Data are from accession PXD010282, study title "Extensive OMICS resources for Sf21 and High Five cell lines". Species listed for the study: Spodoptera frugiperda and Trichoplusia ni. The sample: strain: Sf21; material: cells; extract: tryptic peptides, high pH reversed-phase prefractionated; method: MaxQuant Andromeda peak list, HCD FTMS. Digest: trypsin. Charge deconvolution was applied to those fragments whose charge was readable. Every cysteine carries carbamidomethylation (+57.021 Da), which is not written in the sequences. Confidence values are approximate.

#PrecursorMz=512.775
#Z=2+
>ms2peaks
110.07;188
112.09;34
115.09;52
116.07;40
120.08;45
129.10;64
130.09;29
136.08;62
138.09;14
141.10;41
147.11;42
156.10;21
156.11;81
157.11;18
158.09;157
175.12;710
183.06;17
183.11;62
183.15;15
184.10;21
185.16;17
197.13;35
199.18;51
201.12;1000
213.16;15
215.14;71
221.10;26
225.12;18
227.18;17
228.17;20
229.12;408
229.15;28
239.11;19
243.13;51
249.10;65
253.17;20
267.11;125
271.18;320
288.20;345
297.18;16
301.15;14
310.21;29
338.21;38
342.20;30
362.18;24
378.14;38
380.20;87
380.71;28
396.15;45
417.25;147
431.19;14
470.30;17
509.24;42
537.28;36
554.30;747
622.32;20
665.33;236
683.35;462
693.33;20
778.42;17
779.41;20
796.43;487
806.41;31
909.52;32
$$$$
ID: DLLEHELR - 99%
Theoretical neutral mass: 1023.5349 Da; Bond coverage: 7 of 7; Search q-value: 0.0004; Order taken from the database: none
Peak assignments:
201.12 a2
554.30 y4
175.12 y1
796.43 y6
683.35 y5
229.12 b2
288.20 y2
271.18 y2-NH3
665.33 y5-H2O
110.07 imm(H)
158.09 y1-NH3
417.25 y3
267.11 internal EH
215.14 internal LE-CO
249.10 internal EH-H2O
243.13 internal LE
199.18 internal LL-CO
396.15 internal EHE
509.24 internal LEHE
378.14 internal EHE-H2O
537.28 y4-NH3
112.09 imm(R-NH3)
909.52 y7
342.20 b3
779.41 y6-NH3
239.11 internal EH-CO
225.12 internal LE-H2O
157.11 y1-H2O
778.42 y6-H2O
227.18 internal LL